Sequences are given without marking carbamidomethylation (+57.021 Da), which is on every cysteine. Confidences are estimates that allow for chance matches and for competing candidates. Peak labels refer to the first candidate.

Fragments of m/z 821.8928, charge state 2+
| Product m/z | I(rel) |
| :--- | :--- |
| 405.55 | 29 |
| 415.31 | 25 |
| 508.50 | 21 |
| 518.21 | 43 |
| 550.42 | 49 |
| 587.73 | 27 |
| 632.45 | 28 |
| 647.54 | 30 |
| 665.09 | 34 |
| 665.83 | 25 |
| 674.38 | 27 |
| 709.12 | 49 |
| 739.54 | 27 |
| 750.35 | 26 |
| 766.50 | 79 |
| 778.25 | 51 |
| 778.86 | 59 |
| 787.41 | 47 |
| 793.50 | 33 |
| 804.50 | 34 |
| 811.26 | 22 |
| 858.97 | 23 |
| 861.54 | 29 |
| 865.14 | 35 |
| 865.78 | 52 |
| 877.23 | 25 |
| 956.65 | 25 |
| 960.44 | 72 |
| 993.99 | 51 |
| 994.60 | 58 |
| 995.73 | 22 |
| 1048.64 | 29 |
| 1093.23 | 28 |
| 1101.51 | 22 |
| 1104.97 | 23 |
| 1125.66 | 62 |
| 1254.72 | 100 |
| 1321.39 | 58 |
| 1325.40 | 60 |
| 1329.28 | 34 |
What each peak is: 550.42 -> y4, 665.09 -> y5 +D, 766.50 -> y6 +T, 865.14 -> y7 +V, 994.60 -> y8 +E, 1125.66 -> y9 +M, 1254.72 -> y10 +E, 1325.40 -> y11 +A, 518.21 -> b5, 778.25 -> b7 +ME, 877.23 -> b8 +V, 1093.23 -> b10 +TD, 1321.39 -> b12 +EV, 739.54 -> y13-H2O 2+, 960.44 -> b9-H2O, 750.35 -> a7, 995.73 -> y8 13C
Peptide call: FGLAEMEVTDEVFR
Posterior probability: 99%
PTMs: none; Formula: C73H111N17O24S; Monoisotopic mass: 1641.7709 Da; Explained intensity: 53%; Neutral mass: 1641.771 Da; Order taken from the database: F1-L3, E11-V12, F13-R14

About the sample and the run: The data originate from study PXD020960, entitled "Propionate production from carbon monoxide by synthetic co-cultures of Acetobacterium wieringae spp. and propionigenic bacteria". The study's record names Acetobacterium wieringae and Anaerotignum neopropionicum DSM 3847. The sample: strain: Acetobacterium wieringae strain JM + Anaerotignum neopropionicum DSM 3847; material: cell pellet; treatment: carbon monoxide with 20 mM acetate; medium: basal medium with 1 mM formate, 0.1 g/L yeast extract, 20 mM acetate, CO/N2/CO2 (50:30:20) headspace; time: day 4; extract: SDS lysate, in-gel trypsin digest; fraction: gel slice 2. The proteins had been digested by trypsin. Data were collected with CID fragmentation on LTQ Orbitrap. Fragment m/z values are accurate only to about 0.5.